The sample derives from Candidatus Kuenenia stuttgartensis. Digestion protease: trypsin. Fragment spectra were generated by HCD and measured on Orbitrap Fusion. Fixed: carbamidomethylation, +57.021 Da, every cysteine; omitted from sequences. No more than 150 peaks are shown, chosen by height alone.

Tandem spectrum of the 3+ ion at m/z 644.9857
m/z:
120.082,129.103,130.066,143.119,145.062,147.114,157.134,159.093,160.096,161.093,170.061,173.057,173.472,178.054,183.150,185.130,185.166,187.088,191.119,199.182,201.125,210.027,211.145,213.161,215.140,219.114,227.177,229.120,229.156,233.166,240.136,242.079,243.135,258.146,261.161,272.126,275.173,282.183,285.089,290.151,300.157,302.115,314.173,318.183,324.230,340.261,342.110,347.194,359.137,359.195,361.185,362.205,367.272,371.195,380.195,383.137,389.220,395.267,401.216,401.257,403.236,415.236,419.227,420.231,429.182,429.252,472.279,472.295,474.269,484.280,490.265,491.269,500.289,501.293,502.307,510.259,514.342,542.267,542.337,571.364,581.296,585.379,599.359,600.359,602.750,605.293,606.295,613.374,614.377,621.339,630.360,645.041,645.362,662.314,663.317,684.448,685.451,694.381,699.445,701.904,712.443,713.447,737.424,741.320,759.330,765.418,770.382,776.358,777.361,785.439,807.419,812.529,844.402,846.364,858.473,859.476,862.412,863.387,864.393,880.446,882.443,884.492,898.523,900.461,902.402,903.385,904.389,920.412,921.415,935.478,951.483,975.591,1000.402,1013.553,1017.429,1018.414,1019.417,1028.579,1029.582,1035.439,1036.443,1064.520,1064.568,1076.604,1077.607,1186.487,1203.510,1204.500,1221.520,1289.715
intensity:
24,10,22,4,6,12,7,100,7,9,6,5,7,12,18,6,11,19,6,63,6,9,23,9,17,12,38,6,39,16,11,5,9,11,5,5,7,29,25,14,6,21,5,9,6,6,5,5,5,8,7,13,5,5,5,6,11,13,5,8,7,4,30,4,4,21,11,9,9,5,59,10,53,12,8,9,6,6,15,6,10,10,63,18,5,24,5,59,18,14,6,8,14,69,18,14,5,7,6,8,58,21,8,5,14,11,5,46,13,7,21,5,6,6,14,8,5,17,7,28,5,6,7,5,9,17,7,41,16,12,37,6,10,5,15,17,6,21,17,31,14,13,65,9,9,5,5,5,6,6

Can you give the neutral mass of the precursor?
It is 1931.935 Da, since (m/z − 1.00728) × 3 gives that value.

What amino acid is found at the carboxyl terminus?
Lysine, i.e. K.

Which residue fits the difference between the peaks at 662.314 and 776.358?
A difference of 114.044 is observed; it matches asparagine (N), residue mass 114.043.

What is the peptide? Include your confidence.
- IPIAFAVWDGSNGDAGSQK, probability 99%

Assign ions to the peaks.
147.114 -> y1 | 275.173 -> y2 | 362.205 -> y3 | 419.227 -> y4 | 490.265 -> y5 | 605.293 -> y6 | 662.314 -> y7 | 776.358 -> y8 | 863.387 -> y9 | 920.412 -> y10 | 1035.439 -> y11 | 1221.520 -> y12 | 211.145 -> b2 | 324.230 -> b3 | 395.267 -> b4 | 542.337 -> b5 | 613.374 -> b6 | 712.443 -> b7 | 898.523 -> b8 | 1013.553 -> b9 | 129.103 -> y1-18 | 258.146 -> y2-17 | 401.216 -> y4-18 | 759.330 -> y8-17 | 846.364 -> y9-17 | 902.402 -> y10-18 | 903.385 -> y10-17 | 1017.429 -> y11-18 | 1018.414 -> y11-17 | 1203.510 -> y12-18 | 602.750 -> y12-17(2+) | 183.150 -> a2 | 367.272 -> a4 | 514.342 -> a5 | 585.379 -> a6 | 684.448 -> a7 | 145.062 -> GS internal | 157.134 -> IA-28 internal | 173.057 -> DG internal | 185.130 -> IA internal | 191.119 -> AF-28 internal | 219.114 -> AF internal | 282.183 -> PIA internal | 290.151 -> AFA internal | 302.115 -> WD internal | 318.183 -> FAV internal | 359.137 -> WDG internal | 389.220 -> AFAV internal | 403.236 -> IAFA internal | 429.252 -> PIAF internal | 500.289 -> PIAFA internal | 599.359 -> PIAFAV internal | 120.082 -> imm F | 159.093 -> imm W | 160.096 -> imm W isotope | 420.231 -> y4 isotope | 491.269 -> y5 isotope | 501.293 -> PIAFA internal isotope | 600.359 -> PIAFAV internal isotope | 606.295 -> y6 isotope | 614.377 -> b6 isotope | 663.317 -> y7 isotope | 685.451 -> a7 isotope | 713.447 -> b7 isotope | 777.361 -> y8 isotope | 864.393 -> y9 isotope | 904.389 -> y10-17 isotope | 921.415 -> y10 isotope | 1019.417 -> y11-17 isotope | 1036.443 -> y11 isotope

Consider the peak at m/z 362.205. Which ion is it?
m/z 362.205 is due to y3, that is, the last 3 residues (SQK), charge 1+.

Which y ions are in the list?
y1, y2, y3, y4, y5, y6, y7, y8, y9, y10, y11 and y12.